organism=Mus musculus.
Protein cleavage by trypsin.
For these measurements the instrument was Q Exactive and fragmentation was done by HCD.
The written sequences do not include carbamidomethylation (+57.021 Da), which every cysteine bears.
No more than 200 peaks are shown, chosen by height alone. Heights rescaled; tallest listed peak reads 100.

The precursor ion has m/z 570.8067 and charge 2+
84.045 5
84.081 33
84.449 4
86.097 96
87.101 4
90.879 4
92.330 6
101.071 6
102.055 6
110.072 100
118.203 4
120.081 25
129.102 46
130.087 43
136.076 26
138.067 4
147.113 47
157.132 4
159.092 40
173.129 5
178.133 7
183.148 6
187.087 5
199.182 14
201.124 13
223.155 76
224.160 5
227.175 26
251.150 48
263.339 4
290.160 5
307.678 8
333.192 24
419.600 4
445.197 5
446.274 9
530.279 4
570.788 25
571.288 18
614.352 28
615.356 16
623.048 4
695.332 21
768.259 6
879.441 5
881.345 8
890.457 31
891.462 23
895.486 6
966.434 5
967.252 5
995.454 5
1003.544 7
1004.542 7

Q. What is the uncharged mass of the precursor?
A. 1139.599 Da, the result of (m/z minus 1.00728) times 2.

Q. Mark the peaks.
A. y1 (147.113); y2 (333.192); y3 (446.274); y7 (890.457); y8 (1003.544); b2 (251.150); b6 (695.332); y1-H2O (129.102); y1-NH3 (130.087); a2 (223.155); int. TV-CO (173.129); int. TV (201.124); immonium E-H2O (84.045); immonium K-NH3 (84.081); immonium L/I (86.097); immonium E (102.055); immonium H (110.072); immonium W (159.092); immonium L/I isotope (87.101); a2 isotope (224.160); y7 isotope (891.462); y8 isotope (1004.542)

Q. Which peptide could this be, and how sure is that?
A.
  HITVEDLWK (prob. 99%)

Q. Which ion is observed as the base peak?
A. m/z 110.072 is labelled immonium H, which refers to the immonium ion of histidine.

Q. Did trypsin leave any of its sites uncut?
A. No missed cleavages.